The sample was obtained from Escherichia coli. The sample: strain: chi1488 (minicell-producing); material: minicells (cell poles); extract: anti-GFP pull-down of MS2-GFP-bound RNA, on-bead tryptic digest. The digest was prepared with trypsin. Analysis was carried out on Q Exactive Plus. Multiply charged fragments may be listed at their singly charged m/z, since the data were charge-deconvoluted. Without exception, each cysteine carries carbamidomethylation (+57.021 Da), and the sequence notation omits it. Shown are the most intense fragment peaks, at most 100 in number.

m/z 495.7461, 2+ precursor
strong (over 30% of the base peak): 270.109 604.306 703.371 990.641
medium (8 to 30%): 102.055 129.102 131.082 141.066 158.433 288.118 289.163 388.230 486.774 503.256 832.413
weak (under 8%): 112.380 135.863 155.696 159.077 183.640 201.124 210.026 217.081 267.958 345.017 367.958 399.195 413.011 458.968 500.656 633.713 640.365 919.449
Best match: TDASAEGLAR (low, 60%)
Precursor neutral mass: 989.478 Da
Interpreted peaks:
y7: 703.371
b3-H2O: 270.109
b3: 288.118
Imm-E: 102.055
b2: 217.081